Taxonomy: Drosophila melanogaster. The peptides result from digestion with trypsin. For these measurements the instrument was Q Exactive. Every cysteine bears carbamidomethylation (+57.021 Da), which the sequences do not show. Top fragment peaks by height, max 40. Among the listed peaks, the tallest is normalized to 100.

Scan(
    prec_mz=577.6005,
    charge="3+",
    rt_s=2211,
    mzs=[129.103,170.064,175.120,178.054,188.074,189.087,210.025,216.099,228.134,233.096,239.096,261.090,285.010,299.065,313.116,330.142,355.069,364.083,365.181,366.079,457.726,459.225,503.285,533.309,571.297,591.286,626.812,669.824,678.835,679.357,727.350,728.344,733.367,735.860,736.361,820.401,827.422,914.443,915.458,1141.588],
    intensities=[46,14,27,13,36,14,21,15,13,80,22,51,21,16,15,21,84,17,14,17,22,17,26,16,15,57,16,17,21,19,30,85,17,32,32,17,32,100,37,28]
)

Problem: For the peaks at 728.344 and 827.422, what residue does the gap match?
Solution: The gap comes to 99.078. The residue that fits is valine (V), residue mass 99.068.

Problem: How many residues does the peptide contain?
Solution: Number of residues: 15.

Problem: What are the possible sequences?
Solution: MENSQNISVHSSNQR (99%)

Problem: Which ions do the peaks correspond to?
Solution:
| m/z | ion |
|---|---|
| 175.120 | y1 |
| 216.099 | internal-SQ |
| 228.134 | internal-NI |
| 233.096 | a2 |
| 261.090 | b2 |
| 330.142 | internal-NSQ |
| 457.726 | y8++ |
| 571.297 | y10++ |
| 591.286 | y5 |
| 626.812 | y11-NH3++ |
| 669.824 | y12-H2O++ |
| 678.835 | y12++ |
| 727.350 | y13-NH3++ |
| 728.344 | y6 |
| 735.860 | y13++ |
| 736.361 | y13++ M+1 |
| 827.422 | y7 |
| 914.443 | y8 |
| 1141.588 | y10 |